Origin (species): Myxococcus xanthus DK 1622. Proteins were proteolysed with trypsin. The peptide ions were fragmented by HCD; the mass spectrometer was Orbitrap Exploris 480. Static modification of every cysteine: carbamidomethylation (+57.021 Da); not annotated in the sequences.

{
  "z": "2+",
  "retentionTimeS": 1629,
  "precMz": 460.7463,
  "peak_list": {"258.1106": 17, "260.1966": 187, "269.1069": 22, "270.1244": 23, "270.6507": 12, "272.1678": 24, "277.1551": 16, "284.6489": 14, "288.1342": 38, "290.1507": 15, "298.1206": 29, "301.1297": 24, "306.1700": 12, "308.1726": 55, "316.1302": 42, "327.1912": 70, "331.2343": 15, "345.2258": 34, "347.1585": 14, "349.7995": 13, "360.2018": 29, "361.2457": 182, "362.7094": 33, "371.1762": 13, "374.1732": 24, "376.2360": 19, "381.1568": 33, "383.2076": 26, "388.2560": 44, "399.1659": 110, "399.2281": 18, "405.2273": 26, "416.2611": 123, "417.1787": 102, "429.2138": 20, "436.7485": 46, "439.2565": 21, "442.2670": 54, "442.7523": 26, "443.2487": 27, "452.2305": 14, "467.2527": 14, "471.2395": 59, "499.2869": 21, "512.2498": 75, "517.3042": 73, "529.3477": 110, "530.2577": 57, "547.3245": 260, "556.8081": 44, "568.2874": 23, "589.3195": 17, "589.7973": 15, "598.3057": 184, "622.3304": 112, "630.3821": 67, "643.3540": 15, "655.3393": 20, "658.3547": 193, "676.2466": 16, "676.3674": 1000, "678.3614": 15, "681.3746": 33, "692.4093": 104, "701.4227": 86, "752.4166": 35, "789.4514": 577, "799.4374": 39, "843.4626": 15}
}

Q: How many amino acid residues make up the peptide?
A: Residue count: 7.

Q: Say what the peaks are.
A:
* 260.20 = y2
* 270.12 = WT-H2O internal
* 288.13 = WT internal
* 298.12 = EW-H2O internal
* 316.13 = EW internal
* 361.25 = y3
* 374.17 = b3
* 399.17 = EWT-H2O internal
* 417.18 = EWT internal
* 429.21 = IEW internal
* 530.26 = IEWT internal
* 547.32 = y4
* 658.35 = y5-H2O
* 676.37 = y5
* 789.45 = y6

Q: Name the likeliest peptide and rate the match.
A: {"MIEWTLK": "probable, 90%"}
Probably co-isolated: GIHYPIALEGALK, charge 3, m/z 461.27; its peaks: b3 308.17, y3 331.23, y4 388.26, b5 568.29, y6 630.38, b6 681.37, y7 701.42